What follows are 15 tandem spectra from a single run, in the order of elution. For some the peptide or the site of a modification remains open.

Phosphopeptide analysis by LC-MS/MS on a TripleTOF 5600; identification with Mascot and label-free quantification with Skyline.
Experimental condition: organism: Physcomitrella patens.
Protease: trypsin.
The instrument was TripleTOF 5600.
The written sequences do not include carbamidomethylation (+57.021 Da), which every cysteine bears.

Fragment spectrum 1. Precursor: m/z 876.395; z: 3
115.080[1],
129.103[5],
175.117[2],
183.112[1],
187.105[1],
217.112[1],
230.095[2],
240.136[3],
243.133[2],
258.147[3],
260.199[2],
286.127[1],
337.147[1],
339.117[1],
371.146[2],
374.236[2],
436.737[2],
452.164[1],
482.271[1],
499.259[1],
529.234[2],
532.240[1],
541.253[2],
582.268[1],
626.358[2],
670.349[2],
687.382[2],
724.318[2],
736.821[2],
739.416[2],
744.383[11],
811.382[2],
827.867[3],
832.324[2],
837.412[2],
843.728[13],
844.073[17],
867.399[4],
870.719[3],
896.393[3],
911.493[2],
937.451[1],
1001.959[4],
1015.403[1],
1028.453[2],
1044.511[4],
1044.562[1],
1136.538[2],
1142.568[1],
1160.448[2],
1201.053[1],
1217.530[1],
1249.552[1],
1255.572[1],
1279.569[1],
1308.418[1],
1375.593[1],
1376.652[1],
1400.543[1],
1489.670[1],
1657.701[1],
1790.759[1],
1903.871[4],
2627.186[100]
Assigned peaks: 260.199: y_2+ +LK; 374.236: y_3+ +N; 744.383: y_7+; 436.737: y_8++ +K; 1489.670: y_14+; 1790.759: y_17+ +GDE; 1903.871: y_18+ +L; 1001.959: y_19++ +V; 258.147: b_2+ +KE; 724.318: b_6+; 837.412: b_7+ +L; 129.103: y_1-H2O+; 670.349: y_6-NH3+; 736.821: y_14-NH3++; 1136.538: y_22-H3PO4++; 1201.053: y_23-H3PO4++; 240.136: b_2-H2O+; 626.358: b_6-H3PO4+; 911.493: b_9-H3PO4+; 1657.701: b_16-H3PO4+; 843.728: p-H3PO4+++; 870.719: p-NH3+++
ID: KES[Phospho]ISVLGDENDTDGDKGPSENLK
ID confidence: moderate, 65%
Runners-up: KESIS[Phospho]VLGDENDTDGDKGPSENLK - very weak, 25%
The doubt is over which residue is modified.

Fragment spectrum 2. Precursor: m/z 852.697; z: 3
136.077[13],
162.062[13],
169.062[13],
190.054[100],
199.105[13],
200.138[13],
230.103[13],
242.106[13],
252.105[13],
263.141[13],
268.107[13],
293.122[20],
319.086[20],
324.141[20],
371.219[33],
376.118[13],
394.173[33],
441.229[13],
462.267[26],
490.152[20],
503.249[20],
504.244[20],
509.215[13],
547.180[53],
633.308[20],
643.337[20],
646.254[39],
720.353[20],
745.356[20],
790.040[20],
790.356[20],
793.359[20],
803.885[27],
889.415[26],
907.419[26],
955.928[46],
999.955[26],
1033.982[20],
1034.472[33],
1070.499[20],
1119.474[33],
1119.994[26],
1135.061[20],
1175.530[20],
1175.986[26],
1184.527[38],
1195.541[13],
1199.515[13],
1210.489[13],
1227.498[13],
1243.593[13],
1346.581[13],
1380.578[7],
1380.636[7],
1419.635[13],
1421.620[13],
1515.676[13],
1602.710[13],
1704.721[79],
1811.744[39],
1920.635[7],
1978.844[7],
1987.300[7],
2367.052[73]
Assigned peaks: 503.249: y_4+; 1227.498: y_11+; 1811.744: y_16+; 955.928: y_17++ +V; 1033.982: y_19++ +GV; 2367.052: y_22+ +EGN; 190.054: b_1+ +[Acetyl]-M[Oxidation]; 376.118: b_3+ +EG; 490.152: b_4+ +N; 547.180: b_5+ +G; 646.254: b_6+ +V; 1210.489: y_11-NH3+; 1380.636: y_13-H3PO4+; 1070.499: y_21-H3PO4++; 1175.530: y_22-NH3++; 136.077: immonium Y
ID: [Acetyl]-M[Oxidation]EGNGVVAVYHNNGSGLS[Phospho]ENQNK
ID confidence: weak, 55%
Runners-up: [Acetyl]-M[Oxidation]EGNGVVAVYHNNGS[Phospho]GLSENQNK - very weak, 30%
The doubt is over which residue is modified.

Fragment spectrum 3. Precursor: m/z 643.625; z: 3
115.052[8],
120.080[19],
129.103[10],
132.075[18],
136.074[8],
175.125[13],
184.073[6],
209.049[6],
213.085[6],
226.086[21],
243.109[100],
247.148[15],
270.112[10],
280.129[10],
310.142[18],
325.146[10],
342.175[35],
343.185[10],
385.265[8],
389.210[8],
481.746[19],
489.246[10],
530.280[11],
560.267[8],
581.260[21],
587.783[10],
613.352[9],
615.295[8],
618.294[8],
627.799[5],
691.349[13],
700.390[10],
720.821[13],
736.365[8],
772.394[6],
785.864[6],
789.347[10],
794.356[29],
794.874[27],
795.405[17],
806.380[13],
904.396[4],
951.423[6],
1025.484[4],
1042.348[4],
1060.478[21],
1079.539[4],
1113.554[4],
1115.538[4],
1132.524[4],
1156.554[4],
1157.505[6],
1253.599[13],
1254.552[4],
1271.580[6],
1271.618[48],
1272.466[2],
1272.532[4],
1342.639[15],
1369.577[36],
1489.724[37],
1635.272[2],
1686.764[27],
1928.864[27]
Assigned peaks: 789.347: y_6+; 1060.478: y_9+ +GVD; 1272.532: y_11+ +PD; 1369.577: y_12+ +P; 720.821: y_13++ +A; 794.356: y_14++ +F; 1686.764: y_15+ +V; 243.109: b_2+ +NQ; 342.175: b_3+ +V; 489.246: b_4+ +F; 806.380: y_7-H3PO4+; 481.746: y_9-H3PO4++; 587.783: y_11-H3PO4++; 1271.618: y_12-H3PO4+; 1342.639: y_13-H3PO4+; 1489.724: y_14-H3PO4+; 226.086: b_2-NH3+; 325.146: b_3-NH3+; 736.365: b_7-H2O+; 1928.864: p+; 310.142: int. PPD; 581.260: int. PPDGVD; 120.080: immonium F
ID: NQVFAPPDGVDGSS[Phospho]FRR
ID confidence: weak, 60%
Runners-up: NQVFAPPDGVDGS[Phospho]SFRR - very weak, 35%
The doubt is over which residue is modified.

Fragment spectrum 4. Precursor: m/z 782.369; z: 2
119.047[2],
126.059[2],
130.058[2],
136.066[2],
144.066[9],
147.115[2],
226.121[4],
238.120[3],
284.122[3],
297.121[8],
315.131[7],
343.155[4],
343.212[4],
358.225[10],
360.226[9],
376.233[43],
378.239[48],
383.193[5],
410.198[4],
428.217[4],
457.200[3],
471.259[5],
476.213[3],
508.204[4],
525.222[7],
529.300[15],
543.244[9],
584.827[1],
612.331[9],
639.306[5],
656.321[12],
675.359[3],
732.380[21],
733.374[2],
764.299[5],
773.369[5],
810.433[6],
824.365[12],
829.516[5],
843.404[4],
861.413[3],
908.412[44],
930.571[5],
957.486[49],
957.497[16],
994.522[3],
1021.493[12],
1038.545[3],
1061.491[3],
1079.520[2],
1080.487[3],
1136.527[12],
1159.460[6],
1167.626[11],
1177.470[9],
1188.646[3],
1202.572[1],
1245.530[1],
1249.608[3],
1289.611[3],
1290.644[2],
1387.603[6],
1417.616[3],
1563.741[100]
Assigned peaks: 147.115: y_1+ +K; 529.300: y_5+; 908.412: y_8+ +PTT[Phospho]; 1021.493: y_9+ +L; 1136.527: y_10+ +D; 1249.608: y_11+ +L; 315.131: b_3+ +EAN; 428.217: b_4+ +L; 543.244: b_5+ +D; 656.321: b_6+ +L; 1417.616: b_13+; 612.331: y_6-H3PO4+; 810.433: y_8-H3PO4+; 1038.545: y_10-H3PO4+; 297.121: b_3-H2O+; 410.198: b_4-H2O+; 525.222: b_5-H2O+; 639.306: b_6-NH3+; 733.374: p-H3PO4++; 773.369: p-H2O++; 1563.741: p+; 383.193: int. PDAV
ID: EANLDLPTT[Phospho]PDAVK
ID confidence: strong, 95%

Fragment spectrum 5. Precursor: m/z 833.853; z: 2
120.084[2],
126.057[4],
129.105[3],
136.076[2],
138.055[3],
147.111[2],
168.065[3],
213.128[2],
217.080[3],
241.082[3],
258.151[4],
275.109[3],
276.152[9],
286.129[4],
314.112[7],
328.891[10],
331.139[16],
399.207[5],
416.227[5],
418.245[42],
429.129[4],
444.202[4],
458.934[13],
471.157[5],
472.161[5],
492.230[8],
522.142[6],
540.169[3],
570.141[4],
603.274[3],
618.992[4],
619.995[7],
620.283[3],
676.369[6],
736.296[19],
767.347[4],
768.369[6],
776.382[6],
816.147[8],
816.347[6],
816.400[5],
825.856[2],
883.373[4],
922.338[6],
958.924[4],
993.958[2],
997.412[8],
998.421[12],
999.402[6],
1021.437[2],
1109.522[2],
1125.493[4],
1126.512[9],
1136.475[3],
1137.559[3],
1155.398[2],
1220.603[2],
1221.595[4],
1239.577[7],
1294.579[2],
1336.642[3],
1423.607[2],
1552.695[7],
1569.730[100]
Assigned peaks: 147.111: y_1+ +K; 276.152: y_2+ +E; 492.230: y_4+ +SE; 620.283: y_5+ +Q; 767.347: y_6+ +F; 997.412: y_8+ +DD; 1125.493: y_9+ +K; 331.139: b_3-H3PO4+
ID: S[Phospho]FNLKDDFQSEEK
ID confidence: strong, 90%

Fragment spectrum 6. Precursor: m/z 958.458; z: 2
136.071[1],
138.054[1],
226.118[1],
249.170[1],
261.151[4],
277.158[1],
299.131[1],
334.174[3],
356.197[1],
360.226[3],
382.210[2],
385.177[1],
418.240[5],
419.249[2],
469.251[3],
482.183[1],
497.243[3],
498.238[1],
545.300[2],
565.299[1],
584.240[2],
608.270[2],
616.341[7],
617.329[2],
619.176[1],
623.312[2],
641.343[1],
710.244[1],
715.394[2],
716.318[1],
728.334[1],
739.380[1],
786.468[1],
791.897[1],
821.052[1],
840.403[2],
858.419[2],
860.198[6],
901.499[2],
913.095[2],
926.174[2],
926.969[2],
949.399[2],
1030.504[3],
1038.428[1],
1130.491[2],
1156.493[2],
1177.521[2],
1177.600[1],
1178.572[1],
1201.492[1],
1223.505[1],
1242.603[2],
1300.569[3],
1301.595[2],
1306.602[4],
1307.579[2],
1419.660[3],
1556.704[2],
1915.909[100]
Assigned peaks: 261.151: y_2+ +NK; 360.226: y_3+ +V; 545.300: y_5+ +NA; 616.341: y_6+ +A; 1030.504: y_10+; 1306.602: y_12+ +EM[Oxidation]; 1419.660: y_13+ +I; 334.174: b_3+ +IGY; 497.243: b_4+ +Y; 739.380: b_6+ +IE; 1130.491: b_9+ +M[Oxidation]ED; 1201.492: b_10+ +A; 1300.569: b_11+ +V; 1556.704: b_14+ +ANA; 1915.909: p+
ID: IGYYIEM[Oxidation]EDAVANAVNK
ID confidence: very strong, 99%

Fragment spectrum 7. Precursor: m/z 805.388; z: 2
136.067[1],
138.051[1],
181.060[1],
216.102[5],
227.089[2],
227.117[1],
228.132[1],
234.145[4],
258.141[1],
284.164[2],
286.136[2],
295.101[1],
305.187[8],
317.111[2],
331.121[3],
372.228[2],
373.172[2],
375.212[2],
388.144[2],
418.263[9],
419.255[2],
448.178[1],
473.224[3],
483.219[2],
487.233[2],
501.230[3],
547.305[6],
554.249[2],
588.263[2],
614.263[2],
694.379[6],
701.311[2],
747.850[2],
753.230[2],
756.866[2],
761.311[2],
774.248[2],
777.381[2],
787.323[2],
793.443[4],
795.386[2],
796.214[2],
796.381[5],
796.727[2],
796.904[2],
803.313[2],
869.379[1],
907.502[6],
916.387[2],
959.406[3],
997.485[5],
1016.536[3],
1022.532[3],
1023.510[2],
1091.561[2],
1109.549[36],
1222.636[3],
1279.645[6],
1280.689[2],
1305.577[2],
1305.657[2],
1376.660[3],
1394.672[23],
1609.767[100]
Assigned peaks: 234.145: y_2+ +SK; 305.187: y_3+ +A; 418.263: y_4+ +I; 547.305: y_5+ +E; 694.379: y_6+ +F; 793.443: y_7+ +V; 907.502: y_8+ +N; 1022.532: y_9+ +D; 1109.549: y_10+ +S; 1222.636: y_11+ +L; 1279.645: y_12+ +G; 1394.672: y_13+ +D; 216.102: b_2+ +SQ; 331.121: b_3+ +D; 388.144: b_4+ +G; 501.230: b_5+ +L; 588.263: b_6+ +S; 916.387: b_9+ +DNV; 1305.577: b_12+ +FEI; 1376.660: b_13+ +A; 483.219: b_5-H2O+; 796.381: p-H2O++; 1609.767: p+; 317.111: int. SDN; 373.172: int. DGLS
ID: SQDGLSDNVFEIASK
ID confidence: very strong, 99%

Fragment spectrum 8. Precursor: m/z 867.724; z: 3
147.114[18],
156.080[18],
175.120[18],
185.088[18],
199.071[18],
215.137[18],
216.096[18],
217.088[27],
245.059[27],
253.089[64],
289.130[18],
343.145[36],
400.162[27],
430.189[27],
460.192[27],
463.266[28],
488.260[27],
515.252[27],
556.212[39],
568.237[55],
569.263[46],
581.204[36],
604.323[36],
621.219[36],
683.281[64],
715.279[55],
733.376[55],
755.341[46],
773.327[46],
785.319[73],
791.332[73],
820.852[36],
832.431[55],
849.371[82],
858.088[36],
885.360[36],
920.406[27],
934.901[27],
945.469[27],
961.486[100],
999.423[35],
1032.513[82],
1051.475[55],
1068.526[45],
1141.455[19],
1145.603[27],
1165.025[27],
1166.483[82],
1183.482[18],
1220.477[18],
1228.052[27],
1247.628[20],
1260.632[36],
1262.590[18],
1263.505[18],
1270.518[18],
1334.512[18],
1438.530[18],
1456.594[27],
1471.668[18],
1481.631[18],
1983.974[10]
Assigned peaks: 147.114: y_1+ +K; 604.323: y_6+; 733.376: y_7+ +E; 832.431: y_8+ +V; 961.486: y_9+ +E; 1032.513: y_10+ +A; 1145.603: y_11+ +L; 1260.632: y_12+ +D; 1165.025: y_22++; 216.096: b_3+ +AGS; 1141.455: b_12+; 1270.518: b_13+ +E; 1228.052: y_24-H2O++; 1438.530: b_15-H2O+; 1471.668: b_16-H3PO4+
ID: AGSGATLS[Phospho]QSNSEADLAEVEDATVAK
ID confidence: very weak, 35%
Runners-up: AGSGAT[Phospho]LSQSNSEADLAEVEDATVAK - very weak, 30%; AGSGATLSQS[Phospho]NSEADLAEVEDATVAK - very weak, 10%; AGSGATLSQSNS[Phospho]EADLAEVEDATVAK - very weak, 5%
The doubt is over which residue is modified.

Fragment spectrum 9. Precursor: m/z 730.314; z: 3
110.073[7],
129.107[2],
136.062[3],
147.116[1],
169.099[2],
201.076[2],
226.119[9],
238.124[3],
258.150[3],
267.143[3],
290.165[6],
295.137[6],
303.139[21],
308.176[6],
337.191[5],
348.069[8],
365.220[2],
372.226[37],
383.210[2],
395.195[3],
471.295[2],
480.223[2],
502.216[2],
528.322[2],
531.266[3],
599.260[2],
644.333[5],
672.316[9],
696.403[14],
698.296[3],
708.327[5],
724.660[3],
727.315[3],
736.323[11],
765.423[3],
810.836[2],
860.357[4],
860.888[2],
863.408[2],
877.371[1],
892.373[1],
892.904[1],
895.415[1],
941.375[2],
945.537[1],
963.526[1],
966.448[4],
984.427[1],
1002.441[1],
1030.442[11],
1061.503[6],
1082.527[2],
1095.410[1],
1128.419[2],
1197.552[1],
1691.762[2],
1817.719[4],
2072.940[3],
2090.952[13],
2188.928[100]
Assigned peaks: 372.226: y_3+ +PQK; 471.295: y_4+ +V; 528.322: y_5+ +G; 696.403: y_7+ +PA; 863.408: y_8+ +S[Phospho]; 1061.503: y_10+ +PT; 727.315: y_14++; 941.375: y_18++; 308.176: b_3+ +GLH; 599.260: b_6+ +SGM[Oxidation]; 736.323: b_7+ +H; 1128.419: b_11+; 1817.719: b_18+; 258.150: y_2-NH3+; 765.423: y_8-H3PO4+; 383.210: y_8-H3PO4++; 963.526: y_10-H3PO4+; 290.165: b_3-H2O+; 1030.442: b_11-H3PO4+; 810.836: b_17-H3PO4++; 860.357: b_18-H3PO4++; 708.327: a_7+; 2188.928: p+; 226.119: int. PAG; 110.073: immonium H
ID: GLHSGM[Oxidation]HPGS[Phospho]APTS[Phospho]PAGVPQK
ID confidence: strong, 90%

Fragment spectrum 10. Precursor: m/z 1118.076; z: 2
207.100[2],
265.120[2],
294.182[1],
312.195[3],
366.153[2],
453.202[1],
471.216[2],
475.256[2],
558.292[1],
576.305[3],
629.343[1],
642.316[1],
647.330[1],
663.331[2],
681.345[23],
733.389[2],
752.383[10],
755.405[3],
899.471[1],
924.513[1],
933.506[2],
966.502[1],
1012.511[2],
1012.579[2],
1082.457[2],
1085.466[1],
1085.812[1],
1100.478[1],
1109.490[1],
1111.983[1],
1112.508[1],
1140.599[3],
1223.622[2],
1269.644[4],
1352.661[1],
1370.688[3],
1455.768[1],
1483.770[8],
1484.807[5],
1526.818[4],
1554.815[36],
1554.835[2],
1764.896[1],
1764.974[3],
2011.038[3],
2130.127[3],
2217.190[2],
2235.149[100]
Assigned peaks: 207.100: y_2+ +TS; 471.216: y_4+ +TY; 681.345: y_6+ +PI; 752.383: y_7+ +A; 966.502: y_9+ +TL; 1223.622: y_11+ +QE; 642.316: b_5+; 755.405: b_6+ +L; 899.471: b_8+ +GS; 1140.599: b_10+ +LQ; 1269.644: b_11+ +E; 1370.688: b_12+ +T; 1483.770: b_13+ +L; 1554.815: b_14+ +A; 1764.974: b_16+ +PI; 933.506: b_17++ +T; 2130.127: b_19+ +YT; 453.202: y_4-H2O+; 663.331: y_6-H2O+; 1352.661: b_12-H2O+; 733.389: b_13-H2O++; 924.513: b_17-H2O++; 2011.038: b_18-H2O+; 1526.818: a_14+; 2235.149: p+; 265.120: int. TY; 475.256: int. PITY; 576.305: int. PITYT
ID: RVEEQLGSLQETLAPITYTS
ID confidence: very strong, 99%

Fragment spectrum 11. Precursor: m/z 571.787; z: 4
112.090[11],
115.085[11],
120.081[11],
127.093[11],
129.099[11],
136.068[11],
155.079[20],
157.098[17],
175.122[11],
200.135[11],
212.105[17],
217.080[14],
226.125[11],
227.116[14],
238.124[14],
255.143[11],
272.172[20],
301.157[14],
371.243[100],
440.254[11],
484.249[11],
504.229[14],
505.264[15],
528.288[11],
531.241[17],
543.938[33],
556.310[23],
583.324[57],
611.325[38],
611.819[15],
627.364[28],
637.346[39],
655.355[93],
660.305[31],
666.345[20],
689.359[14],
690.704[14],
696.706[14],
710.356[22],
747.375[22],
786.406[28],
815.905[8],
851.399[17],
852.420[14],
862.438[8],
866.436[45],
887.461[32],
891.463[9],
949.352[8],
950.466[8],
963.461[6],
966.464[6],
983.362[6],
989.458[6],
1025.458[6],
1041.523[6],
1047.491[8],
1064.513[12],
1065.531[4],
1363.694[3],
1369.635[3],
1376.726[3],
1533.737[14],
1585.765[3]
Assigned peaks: 175.122: y_1+ +R; 272.172: y_2+ +P; 371.243: y_3+ +V; 583.324: y_5+ +PD; 989.458: y_8+ +PQT[Phospho]; 660.305: y_11++ +SSR; 543.938: y_15+++; 1064.513: y_20++; 157.098: b_2+ +VG; 655.355: b_7+; 866.436: b_10+ +PGG; 851.399: b_17++; 255.143: y_2-NH3+; 666.345: y_6-H3PO4+; 891.463: y_8-H3PO4+; 611.325: y_11-H3PO4++; 689.359: y_13-H3PO4++; 637.346: b_7-H2O+; 627.364: a_7+; 212.105: int. PGG
ID: VGSRPGTPGGVSSRPQT[Phospho]PDVPR
ID confidence: strong, 95%

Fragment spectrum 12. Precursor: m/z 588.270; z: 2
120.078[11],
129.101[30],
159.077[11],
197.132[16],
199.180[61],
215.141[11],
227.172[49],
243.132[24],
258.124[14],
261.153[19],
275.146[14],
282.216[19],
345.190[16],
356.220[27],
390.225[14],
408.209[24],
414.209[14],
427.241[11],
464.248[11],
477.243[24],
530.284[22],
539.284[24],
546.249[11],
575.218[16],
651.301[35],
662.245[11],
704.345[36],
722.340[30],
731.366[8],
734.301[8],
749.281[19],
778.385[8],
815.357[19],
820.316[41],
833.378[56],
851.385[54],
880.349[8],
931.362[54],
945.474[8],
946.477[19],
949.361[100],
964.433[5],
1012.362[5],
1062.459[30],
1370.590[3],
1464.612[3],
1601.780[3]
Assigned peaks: 261.153: y_3+ +KGG; 575.218: y_5+ +S[Phospho]F; 662.245: y_6+ +S; 749.281: y_7+ +S; 820.316: y_8+ +A; 949.361: y_9+ +E; 1062.459: y_10+ +L; 227.172: b_2+ +IL; 356.220: b_3+ +E; 477.243: y_5-H3PO4+; 651.301: y_7-H3PO4+; 722.340: y_8-H3PO4+; 851.385: y_9-H3PO4+; 931.362: y_9-H2O+; 199.180: a_2+; 539.284: p-H3PO4++; 243.132: int. LE; 120.078: immonium F
ID: ILEASSS[Phospho]FKGG
ID confidence: very strong, 98%

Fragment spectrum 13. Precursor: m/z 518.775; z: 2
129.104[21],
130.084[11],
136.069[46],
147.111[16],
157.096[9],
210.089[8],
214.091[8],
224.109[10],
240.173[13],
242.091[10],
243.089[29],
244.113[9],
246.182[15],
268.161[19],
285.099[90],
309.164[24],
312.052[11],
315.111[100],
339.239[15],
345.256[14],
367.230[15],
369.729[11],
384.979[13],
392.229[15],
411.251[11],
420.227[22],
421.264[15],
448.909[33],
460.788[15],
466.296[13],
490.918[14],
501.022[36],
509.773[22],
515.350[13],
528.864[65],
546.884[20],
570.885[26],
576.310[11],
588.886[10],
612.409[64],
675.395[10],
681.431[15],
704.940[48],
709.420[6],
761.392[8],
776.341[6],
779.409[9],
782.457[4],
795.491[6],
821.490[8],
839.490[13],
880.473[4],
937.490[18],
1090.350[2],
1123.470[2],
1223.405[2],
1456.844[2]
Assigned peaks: 147.111: y_1+ +K; 246.182: y_2+ +V; 345.256: y_3+ +V; 515.350: y_5+ +GL; 612.409: y_6+ +P; 779.409: y_7+ +S[Phospho]; 937.490: y_9+ +GT; 157.096: b_2+ +VG; 130.084: y_1-NH3+; 681.431: y_7-H3PO4+; 761.392: y_7-H2O+; 839.490: y_9-H3PO4+; 129.104: a_2+; 509.773: p-H2O++
ID: VGTS[Phospho]PGLVVK
ID confidence: very strong, 99%

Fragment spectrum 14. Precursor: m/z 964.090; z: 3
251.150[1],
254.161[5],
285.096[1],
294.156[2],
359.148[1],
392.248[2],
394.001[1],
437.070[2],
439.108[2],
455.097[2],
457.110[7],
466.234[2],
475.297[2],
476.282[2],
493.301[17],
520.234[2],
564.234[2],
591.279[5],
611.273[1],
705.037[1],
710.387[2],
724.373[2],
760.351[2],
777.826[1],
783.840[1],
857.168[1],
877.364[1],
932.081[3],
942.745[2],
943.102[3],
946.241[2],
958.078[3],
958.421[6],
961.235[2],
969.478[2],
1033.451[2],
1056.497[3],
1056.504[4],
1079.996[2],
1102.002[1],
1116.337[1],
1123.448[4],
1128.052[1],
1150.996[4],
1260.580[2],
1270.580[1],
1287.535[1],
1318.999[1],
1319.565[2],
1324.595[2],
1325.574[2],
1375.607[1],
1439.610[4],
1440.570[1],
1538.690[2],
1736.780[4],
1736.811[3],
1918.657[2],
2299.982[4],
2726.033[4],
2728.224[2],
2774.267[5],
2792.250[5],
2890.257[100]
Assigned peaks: 1033.451: y_9+; 1324.595: y_11+ +YQ; 1439.610: y_12+ +D; 1538.690: y_13+ +V; 1736.780: y_15+ +PT; 2299.982: y_20+; 254.161: b_2+ +RP; 591.279: b_4+ +RT[Phospho]; 783.840: b_13++; 1260.580: y_11-CH4SO+; 1375.607: y_12-CH4SO+; 392.248: b_3-H2O+; 493.301: b_4-H3PO4+; 1056.497: b_9-H3PO4+; 958.078: p-H2O+++; 958.421: p-NH3+++; 2890.257: p+
ID: RPRT[Phospho]PPSTT[Phospho]PTVDYQSADSEHLM[Oxidation]K
ID confidence: weak, 55%
Runners-up: RPRT[Phospho]PPS[Phospho]TTPTVDYQSADSEHLM[Oxidation]K - very weak, 20%; RPRT[Phospho]PPST[Phospho]TPTVDYQSADSEHLM[Oxidation]K - very weak, 10%
The doubt is over which residue is modified.

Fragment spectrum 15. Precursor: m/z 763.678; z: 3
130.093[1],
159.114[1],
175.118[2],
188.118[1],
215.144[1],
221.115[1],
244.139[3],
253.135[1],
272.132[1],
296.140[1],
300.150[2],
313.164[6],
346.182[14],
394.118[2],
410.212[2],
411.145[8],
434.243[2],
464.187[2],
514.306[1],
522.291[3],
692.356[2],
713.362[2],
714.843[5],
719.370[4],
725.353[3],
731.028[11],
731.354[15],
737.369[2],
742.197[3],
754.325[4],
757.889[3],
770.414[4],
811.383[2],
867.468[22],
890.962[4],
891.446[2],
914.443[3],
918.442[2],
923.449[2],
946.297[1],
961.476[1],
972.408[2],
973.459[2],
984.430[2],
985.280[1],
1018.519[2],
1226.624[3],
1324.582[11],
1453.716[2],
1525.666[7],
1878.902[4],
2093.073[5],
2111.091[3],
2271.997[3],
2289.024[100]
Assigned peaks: 175.118: y_1+ +R; 346.182: y_3+ +GN; 770.414: y_7+; 867.468: y_8+ +P; 434.243: y_8++; 1878.902: y_17+; 244.139: b_2+ +SR; 411.145: b_3+ +S[Phospho]; 754.325: b_6+ +PFV; 972.408: b_17++; 272.132: y_2-NH3+; 719.370: y_14-H3PO4++; 890.962: y_17-H3PO4++; 313.164: b_3-H3PO4+; 394.118: b_3-NH3+; 410.212: b_4-H3PO4+; 914.443: b_9-H3PO4+; 1324.582: b_12-H3PO4+; 923.449: b_17-H3PO4++; 731.028: p-H3PO4+++; 2289.024: p+; 522.291: int. PPLVD
ID: SRS[Phospho]PFVSNGSRS[Phospho]PPLVDGNR
ID confidence: moderate, 80%
Runners-up: SRS[Phospho]PFVSNGS[Phospho]RSPPLVDGNR - very weak, 5%
The doubt is over which residue is modified.